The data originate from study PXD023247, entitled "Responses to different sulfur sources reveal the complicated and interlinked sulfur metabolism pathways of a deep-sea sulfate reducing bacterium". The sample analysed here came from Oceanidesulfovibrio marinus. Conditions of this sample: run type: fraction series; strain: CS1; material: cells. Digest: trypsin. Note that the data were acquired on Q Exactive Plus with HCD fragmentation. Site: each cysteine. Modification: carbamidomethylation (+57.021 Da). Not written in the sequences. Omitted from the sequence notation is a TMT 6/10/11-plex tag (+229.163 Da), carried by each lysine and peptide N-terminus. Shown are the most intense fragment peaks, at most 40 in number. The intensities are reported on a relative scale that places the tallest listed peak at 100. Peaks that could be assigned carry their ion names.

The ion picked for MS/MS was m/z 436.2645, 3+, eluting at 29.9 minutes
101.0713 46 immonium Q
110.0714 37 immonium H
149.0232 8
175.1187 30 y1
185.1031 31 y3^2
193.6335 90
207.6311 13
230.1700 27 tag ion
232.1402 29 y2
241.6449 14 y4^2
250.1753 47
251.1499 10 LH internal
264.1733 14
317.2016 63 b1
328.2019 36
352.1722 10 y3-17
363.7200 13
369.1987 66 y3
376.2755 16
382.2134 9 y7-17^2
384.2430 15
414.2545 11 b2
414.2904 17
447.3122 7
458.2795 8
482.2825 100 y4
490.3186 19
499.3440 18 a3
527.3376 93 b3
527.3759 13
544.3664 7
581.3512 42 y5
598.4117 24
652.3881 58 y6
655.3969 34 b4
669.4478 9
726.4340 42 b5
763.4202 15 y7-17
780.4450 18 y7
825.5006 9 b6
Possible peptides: {"SPIQAVLHGR": "confident"}
Modified residues: only the fixed ones | Elemental formula: C55[13C]4H100N17[15N]O15 | Bonds covered: 9 of 9 | Measured neutral mass: 1305.772 Da | Stretches of unproven order: none